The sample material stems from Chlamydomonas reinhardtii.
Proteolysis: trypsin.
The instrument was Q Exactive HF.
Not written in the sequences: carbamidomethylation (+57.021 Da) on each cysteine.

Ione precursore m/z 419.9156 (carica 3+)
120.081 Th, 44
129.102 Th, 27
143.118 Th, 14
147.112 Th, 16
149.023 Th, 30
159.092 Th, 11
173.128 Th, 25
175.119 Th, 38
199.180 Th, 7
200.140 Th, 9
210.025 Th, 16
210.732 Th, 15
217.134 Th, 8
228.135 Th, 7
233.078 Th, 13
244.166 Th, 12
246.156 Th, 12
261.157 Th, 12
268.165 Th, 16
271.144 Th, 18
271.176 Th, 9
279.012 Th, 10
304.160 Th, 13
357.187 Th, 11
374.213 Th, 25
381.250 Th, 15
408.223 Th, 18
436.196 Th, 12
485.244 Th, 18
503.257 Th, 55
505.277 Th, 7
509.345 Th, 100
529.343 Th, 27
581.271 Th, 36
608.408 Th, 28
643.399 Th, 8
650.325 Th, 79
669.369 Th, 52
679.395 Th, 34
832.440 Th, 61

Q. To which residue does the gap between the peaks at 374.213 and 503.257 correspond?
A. Taking the difference yields 129.044, in agreement with glutamate (E), residue mass 129.043.

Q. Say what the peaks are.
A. y1 (175.12), y2 (246.16), y3 (374.21), y4 (503.26), y5 (650.33), b5 (509.35), b6 (608.41), y3-NH3 (357.19), y4-H2O (485.24), PLG internal (268.17), PLGL internal (381.25), immonium F (120.08)

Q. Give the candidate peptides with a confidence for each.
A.
- KPLGLVFEQAR: firm, 99%

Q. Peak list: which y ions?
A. y1, y2, y3, y4 and y5.

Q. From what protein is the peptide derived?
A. PDZ domain-containing protein (CHLRE_05g241655v5, A0A2K3DSJ9), residues 61 to 71.